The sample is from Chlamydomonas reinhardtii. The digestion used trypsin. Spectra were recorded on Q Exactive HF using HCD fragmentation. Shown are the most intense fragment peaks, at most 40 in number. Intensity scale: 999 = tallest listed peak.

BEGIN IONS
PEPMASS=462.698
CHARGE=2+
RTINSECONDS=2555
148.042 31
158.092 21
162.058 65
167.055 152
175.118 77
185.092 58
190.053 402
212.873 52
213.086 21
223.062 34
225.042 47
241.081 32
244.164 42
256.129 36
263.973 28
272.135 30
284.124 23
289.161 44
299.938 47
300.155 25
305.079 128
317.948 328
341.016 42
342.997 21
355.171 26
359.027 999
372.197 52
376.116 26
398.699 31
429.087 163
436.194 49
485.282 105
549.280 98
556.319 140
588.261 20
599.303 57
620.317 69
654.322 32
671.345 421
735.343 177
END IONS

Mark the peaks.
158.092 y1-NH3; 162.058 a1; 175.118 y1; 190.053 b1; 241.081 b2-CH4SO; 272.135 y2-NH3; 289.161 y2; 300.155 internal-DAL; 305.079 b2; 372.197 y3-CH4SO; 376.116 b3; 436.194 y3; 485.282 y4-CH4SO; 549.280 y4; 556.319 y5-CH4SO; 620.317 y5; 671.345 y6-CH4SO; 735.343 y6

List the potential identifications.
[+42.0106]-M[+15.9949]DALM[+15.9949]NR (confidence 99%)

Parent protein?
Defective in cullin neddylation protein (CHLRE_12g487400v5, A0A2K3D2D4), residues 1 to 7.

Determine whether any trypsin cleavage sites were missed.
No missed sites.

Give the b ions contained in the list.
b1, b2 and b3.

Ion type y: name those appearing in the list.
y1, y2, y3, y4, y5 and y6.